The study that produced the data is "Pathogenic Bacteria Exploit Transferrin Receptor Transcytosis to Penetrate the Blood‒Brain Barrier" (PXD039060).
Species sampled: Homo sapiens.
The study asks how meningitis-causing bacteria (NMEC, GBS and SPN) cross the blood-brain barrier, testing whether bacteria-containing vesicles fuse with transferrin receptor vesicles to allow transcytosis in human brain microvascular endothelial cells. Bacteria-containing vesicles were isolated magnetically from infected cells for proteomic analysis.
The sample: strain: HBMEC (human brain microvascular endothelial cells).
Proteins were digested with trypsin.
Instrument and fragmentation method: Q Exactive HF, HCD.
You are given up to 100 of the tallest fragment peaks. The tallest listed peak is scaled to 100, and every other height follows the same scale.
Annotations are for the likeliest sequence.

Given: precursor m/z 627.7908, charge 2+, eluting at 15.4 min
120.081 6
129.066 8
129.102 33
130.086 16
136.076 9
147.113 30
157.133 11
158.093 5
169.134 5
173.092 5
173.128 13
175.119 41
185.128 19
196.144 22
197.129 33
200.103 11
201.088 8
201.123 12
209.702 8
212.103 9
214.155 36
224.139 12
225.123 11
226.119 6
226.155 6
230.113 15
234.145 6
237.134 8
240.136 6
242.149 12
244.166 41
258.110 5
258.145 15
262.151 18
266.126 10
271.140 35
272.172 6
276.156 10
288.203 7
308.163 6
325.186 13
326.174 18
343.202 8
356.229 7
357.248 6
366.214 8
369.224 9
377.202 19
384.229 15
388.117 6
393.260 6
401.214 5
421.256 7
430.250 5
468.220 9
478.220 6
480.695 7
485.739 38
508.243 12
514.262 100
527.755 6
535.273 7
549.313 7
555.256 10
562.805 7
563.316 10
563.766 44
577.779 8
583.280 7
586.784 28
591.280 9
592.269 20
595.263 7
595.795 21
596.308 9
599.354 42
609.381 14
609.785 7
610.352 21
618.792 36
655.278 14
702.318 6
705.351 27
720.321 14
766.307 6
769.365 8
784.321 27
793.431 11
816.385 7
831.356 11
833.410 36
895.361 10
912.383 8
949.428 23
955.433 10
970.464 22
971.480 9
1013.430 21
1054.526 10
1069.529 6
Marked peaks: [(563.766, "y9^2"), (214.155, "a2"), (618.792, "precursor-H2O^2"), (129.102, "y1-H2O"), (147.113, "y1"), (784.321, "y6"), (949.428, "y8-CH4SO"), (1013.430, "y8"), (377.202, "y3"), (326.174, "b3-NH3"), (130.086, "y1-NH3"), (258.145, "y2-H2O"), (720.321, "y6-CH4SO"), (655.278, "y5"), (325.186, "b3-H2O"), (508.243, "y4"), (242.149, "b2"), (224.139, "b2-H2O"), (225.123, "b2-NH3"), (276.156, "y2"), (895.361, "y7-NH3"), (591.280, "y5-CH4SO"), (912.383, "y7"), (343.202, "b3"), (583.280, "b5-NH3"), (766.307, "y6-H2O")]
Best candidate: QLTQEM[Oxidation]MTEK
Chance of being right: 0.95
Molecular formula: C50H87N13O20S2
Precursor error: +3.1 ppm
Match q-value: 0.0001
Taxon: Homo sapiens
Neutral mass: 1253.567 Da
Order taken from the database: none